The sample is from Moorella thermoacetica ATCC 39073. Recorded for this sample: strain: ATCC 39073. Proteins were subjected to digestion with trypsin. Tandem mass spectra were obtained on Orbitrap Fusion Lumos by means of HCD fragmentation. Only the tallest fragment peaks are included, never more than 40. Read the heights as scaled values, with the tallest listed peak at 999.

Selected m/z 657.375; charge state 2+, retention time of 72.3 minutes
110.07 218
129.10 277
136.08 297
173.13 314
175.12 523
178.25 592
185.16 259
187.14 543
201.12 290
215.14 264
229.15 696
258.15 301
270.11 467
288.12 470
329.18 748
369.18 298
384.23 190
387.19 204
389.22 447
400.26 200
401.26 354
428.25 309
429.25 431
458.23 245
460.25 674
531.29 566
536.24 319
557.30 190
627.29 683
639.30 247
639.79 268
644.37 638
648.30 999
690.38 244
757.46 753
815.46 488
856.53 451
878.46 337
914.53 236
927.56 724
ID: ADTVAVILAAGQGK
Confidence: 99%
Modified residues: none | Elemental formula: C57H100N16O19 | Theoretical neutral mass: 1312.7351 Da | Bonds covered: 8 of 13 | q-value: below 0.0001
Peak identities: y4 (389.22), y5 (460.25), y6 (531.29), y7 (644.37), y8 (757.46), y9 (856.53), y10 (927.56), b3 (288.12), b4 (387.19), b5 (458.23), b6 (557.30), y1-H2O (129.10), b3-H2O (270.11), b4-H2O (369.18)